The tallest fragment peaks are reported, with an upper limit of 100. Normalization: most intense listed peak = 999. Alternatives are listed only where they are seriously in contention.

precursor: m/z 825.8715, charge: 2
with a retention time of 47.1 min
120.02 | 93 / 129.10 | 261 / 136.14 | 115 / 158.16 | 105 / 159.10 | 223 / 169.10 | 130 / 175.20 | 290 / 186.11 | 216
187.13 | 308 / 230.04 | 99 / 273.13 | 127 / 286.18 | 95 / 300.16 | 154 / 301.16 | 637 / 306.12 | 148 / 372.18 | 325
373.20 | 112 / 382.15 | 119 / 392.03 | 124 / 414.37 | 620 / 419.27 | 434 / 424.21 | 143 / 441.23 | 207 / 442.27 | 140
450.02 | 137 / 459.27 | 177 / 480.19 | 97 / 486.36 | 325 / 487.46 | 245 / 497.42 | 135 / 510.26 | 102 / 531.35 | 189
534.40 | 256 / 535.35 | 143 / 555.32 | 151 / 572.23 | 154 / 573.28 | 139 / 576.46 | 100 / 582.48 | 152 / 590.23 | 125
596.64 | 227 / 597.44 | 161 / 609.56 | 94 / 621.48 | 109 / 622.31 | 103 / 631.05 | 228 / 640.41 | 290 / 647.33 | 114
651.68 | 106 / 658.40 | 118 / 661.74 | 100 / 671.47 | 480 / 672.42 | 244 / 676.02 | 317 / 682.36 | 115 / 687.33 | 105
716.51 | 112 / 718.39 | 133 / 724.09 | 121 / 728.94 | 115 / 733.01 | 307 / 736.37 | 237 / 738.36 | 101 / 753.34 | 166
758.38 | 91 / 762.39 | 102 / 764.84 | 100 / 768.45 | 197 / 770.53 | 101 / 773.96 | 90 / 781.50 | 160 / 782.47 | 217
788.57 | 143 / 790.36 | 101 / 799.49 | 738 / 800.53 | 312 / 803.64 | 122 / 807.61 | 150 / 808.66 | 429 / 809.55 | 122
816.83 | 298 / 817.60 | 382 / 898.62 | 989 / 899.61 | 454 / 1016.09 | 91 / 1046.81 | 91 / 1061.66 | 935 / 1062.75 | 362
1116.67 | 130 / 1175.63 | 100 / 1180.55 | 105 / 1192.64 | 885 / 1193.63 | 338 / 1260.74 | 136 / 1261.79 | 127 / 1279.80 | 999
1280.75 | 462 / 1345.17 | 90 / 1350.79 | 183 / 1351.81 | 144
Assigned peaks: y1 +R (175.20); y2 +M (306.12); y3 +I (419.27); y4 +D (534.40); y5 +H (671.47); y6 +Q (799.49); y7 +V (898.62); y7^2+ (450.02); y8 +Y (1061.66); y8^2+ (531.35); y9 +M (1192.64); y10 +S (1279.80); y10^2+ (640.41); y11 +A (1350.79); y11^2+ (676.02); y12^2+ +N (733.01); y13^2+ +A (768.45); b2 +DA (187.13); b3 +N (301.16); b4 +A (372.18); b5 +S (459.27); b6 +M (590.23); b7 +Y (753.34); y1-NH3 (158.16); y6-H2O (781.50); y6-NH3 (782.47); y9-NH3 (1175.63); b2-H2O (169.10); b5-H2O (441.23); b6-H2O (572.23); b7-NH3 (736.37); a2 (159.10); a3 (273.13); parent-H2O^2+ (816.83); immonium Y (136.14); b4 iso1 (373.20); y5 iso1 (672.42); y6 iso1 (800.53); y7 iso1 (899.61); y8 iso1 (1062.75); y9 iso1 (1193.63); y10 iso1 (1280.75); y11 iso1 (1351.81)
What it could be:
1. DANASMYVQHDIMR - 99%
Modifications: none | Chemical formula: C68H107N21O23S2 | Monoisotopic mass: 1649.7290 Da | Precursor error: -0.3 ppm | Matched intensity: 62% | Backbone bonds with an ion: 13 of 13 | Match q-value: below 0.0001 | Protein's organism: Toxoplasma gondii | Neutral mass: 1649.728 Da | Stretches of unproven order: none

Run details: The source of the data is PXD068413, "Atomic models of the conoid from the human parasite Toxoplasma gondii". The material is from Toxoplasma gondii. The proteins underwent trypsin digestion. The instrument used was Orbitrap Eclipse. Fragments were measured at unit resolution, so match them within 0.5 m/z.